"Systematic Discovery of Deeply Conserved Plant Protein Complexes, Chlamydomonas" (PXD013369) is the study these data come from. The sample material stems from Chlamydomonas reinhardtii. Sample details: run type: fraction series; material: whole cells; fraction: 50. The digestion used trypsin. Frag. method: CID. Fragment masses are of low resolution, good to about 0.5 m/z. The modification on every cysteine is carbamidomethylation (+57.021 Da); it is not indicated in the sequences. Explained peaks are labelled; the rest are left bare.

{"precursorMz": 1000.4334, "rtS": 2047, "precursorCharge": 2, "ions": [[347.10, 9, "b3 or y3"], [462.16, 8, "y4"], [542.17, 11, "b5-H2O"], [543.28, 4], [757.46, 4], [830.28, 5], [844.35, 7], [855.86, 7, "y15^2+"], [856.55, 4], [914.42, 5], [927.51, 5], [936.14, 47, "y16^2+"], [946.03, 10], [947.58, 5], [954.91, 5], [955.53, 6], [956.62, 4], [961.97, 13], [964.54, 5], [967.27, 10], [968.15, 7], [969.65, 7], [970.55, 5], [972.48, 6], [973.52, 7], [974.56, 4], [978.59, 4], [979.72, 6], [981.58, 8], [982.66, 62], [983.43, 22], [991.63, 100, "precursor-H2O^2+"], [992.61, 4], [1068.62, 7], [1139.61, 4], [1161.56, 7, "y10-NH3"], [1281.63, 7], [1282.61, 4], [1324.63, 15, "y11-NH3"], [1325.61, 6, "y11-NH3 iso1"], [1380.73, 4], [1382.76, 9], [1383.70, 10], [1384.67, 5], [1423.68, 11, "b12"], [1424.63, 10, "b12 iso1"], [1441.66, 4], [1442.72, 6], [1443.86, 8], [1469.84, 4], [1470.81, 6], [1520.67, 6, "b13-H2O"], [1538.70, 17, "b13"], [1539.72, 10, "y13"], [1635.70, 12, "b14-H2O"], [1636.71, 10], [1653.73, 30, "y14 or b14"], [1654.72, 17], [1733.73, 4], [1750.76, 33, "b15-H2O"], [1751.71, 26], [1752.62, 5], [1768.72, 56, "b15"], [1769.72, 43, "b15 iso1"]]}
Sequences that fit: {"ECGNVVYTNVMRDDDGR": "very strong"}
Modified residues: only the fixed ones
Explained intensity: 54%
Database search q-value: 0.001
From protein: Gbp1p (GBP1, Q39568)
Measured neutral mass: 1998.852 Da
Order not fixed by the main ion series: G3-N4, V5-R12, G16-R17